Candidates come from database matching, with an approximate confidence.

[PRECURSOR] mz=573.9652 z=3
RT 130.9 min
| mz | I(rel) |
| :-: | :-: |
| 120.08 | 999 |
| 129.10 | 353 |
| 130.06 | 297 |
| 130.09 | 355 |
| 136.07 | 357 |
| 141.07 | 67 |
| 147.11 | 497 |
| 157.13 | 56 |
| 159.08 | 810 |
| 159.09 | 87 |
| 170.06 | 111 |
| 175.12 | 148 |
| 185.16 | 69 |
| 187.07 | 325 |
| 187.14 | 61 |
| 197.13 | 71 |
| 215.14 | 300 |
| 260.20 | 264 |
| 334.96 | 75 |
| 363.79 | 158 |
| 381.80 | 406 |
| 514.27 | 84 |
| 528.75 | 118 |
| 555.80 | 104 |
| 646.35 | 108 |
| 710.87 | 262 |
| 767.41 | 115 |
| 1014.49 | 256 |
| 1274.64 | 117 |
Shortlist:
#1 DAIEELDRIEEFLK, 0.90
Mods: none | Calculated mass: 1718.8727 Da | Precursor error: +0.6 ppm | Matched intensity: 58% | Bond coverage: 5 of 13 | Measured neutral mass: 1718.874 Da | Residues the ladder does not order: D1-A2, E5-F12
Ions assigned:
mz,ion
120.08,F immonium
159.08,a2
147.11,y1
130.09,y1-NH3
129.10,y1-H2O
187.07,b2
260.20,y2
710.87,y11²⁺
767.41,y12²⁺
646.35,y10²⁺

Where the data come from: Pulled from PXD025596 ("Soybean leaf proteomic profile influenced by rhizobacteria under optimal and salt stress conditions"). The sample material stems from Glycine max. The sample: material: leaf; setting: growth chamber, vermiculite; time: 28 days after planting. Cleavage enzyme: trypsin. Instrument used: Q Exactive HF.